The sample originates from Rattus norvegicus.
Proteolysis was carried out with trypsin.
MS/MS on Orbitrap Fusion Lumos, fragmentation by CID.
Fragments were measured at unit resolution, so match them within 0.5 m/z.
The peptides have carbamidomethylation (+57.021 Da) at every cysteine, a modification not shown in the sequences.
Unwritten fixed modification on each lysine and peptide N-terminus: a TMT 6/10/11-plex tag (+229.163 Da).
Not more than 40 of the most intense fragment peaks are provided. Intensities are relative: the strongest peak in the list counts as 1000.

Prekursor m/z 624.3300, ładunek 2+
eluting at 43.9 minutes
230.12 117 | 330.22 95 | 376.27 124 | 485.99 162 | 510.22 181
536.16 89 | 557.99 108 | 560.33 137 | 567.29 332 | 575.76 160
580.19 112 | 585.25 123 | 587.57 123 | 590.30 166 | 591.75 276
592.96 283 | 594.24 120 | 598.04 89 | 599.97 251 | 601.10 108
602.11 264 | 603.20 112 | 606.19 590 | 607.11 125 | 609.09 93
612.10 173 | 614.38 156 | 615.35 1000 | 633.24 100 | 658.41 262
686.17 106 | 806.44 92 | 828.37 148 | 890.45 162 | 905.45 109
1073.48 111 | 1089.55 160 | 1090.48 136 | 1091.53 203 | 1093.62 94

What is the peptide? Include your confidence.
QQEAAATGSR 99%

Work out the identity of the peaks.
633.24 (y7) | 890.45 (y9) | 686.17 (b4) | 828.37 (b6) | 1073.48 (b9) | 330.22 (a1) | 658.41 (a4)

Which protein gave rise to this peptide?
Adenylosuccinate synthetase (Adss1, A0A8I6G9X7), residues 23 to 32; it is shared, with other genes numbering 1.

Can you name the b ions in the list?
b4, b6 and b9.

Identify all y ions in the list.
y7 and y9.

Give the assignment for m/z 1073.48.
m/z 1073.48 is assigned as b9, that is, the first 9 residues (QQEAAATGS), charge 1+.